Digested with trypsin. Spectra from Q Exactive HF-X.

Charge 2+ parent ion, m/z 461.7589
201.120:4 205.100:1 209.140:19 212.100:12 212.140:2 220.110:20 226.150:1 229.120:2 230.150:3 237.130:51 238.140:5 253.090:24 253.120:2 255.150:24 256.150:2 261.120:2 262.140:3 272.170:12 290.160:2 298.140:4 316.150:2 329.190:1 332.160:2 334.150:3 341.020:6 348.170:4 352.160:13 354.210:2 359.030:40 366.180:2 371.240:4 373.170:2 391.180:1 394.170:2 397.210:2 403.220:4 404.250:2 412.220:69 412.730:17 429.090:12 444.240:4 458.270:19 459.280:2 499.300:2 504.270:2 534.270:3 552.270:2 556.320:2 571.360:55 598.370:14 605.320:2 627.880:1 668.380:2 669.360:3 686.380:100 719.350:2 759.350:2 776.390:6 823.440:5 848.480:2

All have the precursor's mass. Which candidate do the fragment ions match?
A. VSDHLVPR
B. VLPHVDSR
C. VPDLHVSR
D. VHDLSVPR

It is D, VHDLSVPR.

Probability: 99%
Assigned peaks:
209.140 → a2
237.130 → b2
253.090 → HD internal
255.150 → y2-NH3
272.170 → y2
298.140 → DLS-H2O internal
316.150 → DLS internal
334.150 → b3-H2O
352.160 → b3
354.210 → y3-NH3
371.240 → y3
403.220 → y7-H2O²⁺
412.220 → y7²⁺
458.270 → y4
534.270 → b5-H2O
552.270 → b5
571.360 → y5
668.380 → y6-H2O
669.360 → y6-NH3
686.380 → y6
823.440 → y7